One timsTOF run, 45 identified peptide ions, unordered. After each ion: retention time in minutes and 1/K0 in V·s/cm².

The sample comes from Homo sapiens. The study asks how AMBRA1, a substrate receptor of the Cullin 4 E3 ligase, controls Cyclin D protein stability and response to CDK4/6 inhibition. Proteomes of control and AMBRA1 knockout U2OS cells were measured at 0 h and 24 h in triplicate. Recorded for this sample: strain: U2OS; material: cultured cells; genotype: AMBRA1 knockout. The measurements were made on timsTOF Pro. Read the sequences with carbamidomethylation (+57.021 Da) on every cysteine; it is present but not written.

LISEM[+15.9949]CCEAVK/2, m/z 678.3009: 9.3 min, 1/K0 0.969
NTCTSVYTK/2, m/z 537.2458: 2.7 min, 1/K0 0.863
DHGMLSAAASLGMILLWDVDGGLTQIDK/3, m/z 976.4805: 47.0 min, 1/K0 1.056
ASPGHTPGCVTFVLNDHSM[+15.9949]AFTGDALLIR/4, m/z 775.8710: 26.7 min, 1/K0 1.036
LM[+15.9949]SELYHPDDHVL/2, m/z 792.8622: 17.7 min, 1/K0 1.054
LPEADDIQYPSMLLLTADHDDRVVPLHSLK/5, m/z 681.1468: 29.7 min, 1/K0 0.945
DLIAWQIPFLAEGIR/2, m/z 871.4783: 39.3 min, 1/K0 1.103
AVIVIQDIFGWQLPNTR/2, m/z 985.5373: 36.8 min, 1/K0 1.192
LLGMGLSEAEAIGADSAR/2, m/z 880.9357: 24.4 min, 1/K0 1.109
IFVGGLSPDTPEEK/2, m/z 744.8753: 18.8 min, 1/K0 1.041
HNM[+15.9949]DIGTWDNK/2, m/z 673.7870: 8.3 min, 1/K0 0.961
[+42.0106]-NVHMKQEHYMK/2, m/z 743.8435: 6.5 min, 1/K0 1.039
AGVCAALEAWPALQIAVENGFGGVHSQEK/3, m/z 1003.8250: 36.5 min, 1/K0 1.202
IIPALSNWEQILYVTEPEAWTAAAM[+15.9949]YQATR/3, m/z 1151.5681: 42.7 min, 1/K0 1.131
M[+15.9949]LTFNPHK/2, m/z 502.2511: 8.5 min, 1/K0 0.861
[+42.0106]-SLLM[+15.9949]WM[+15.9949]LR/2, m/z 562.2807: 25.3 min, 1/K0 0.886
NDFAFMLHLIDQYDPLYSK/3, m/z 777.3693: 39.8 min, 1/K0 0.931
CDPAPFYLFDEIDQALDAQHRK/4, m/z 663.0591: 35.8 min, 1/K0 0.898
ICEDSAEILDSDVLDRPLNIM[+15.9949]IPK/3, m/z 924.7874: 30.3 min, 1/K0 1.037
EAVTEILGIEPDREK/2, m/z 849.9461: 45.4 min, 1/K0 1.117
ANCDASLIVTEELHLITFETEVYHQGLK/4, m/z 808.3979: 36.6 min, 1/K0 1.027
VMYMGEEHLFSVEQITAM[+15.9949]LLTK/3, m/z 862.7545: 36.0 min, 1/K0 0.998
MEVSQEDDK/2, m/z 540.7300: 0.3 min, 1/K0 0.853
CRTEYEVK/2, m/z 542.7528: 0.0 min, 1/K0 0.881
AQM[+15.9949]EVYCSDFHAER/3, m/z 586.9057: 11.0 min, 1/K0 0.856
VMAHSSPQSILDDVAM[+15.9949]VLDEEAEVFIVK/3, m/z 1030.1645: 46.8 min, 1/K0 1.067
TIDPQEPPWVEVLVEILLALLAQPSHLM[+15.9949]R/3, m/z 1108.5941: 47.3 min, 1/K0 1.263
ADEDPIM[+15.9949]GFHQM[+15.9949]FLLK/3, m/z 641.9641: 23.6 min, 1/K0 0.856
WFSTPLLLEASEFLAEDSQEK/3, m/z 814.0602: 41.1 min, 1/K0 1.023
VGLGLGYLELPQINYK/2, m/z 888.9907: 32.4 min, 1/K0 1.135
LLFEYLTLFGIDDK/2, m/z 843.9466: 39.3 min, 1/K0 1.084
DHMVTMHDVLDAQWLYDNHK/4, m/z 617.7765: 24.8 min, 1/K0 0.905
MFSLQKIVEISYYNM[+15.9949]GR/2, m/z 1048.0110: 40.1 min, 1/K0 1.249
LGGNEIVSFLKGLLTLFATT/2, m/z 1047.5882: 47.2 min, 1/K0 1.235
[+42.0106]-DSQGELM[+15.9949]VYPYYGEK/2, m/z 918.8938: 9.7 min, 1/K0 1.109
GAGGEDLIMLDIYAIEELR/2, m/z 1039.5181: 39.9 min, 1/K0 1.191
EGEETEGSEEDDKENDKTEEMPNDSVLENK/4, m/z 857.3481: 12.8 min, 1/K0 0.959
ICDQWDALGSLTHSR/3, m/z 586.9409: 21.9 min, 1/K0 0.894
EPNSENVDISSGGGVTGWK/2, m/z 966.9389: 18.2 min, 1/K0 1.135
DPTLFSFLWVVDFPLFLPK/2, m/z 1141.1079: 47.2 min, 1/K0 1.267
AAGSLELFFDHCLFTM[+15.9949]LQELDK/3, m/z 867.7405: 38.1 min, 1/K0 0.983
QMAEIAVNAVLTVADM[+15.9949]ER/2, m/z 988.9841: 31.6 min, 1/K0 1.246
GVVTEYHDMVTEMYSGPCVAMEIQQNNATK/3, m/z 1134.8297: 27.2 min, 1/K0 1.108
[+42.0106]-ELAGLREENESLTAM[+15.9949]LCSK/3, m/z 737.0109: 20.8 min, 1/K0 0.949
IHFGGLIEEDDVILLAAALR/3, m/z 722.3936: 38.1 min, 1/K0 0.994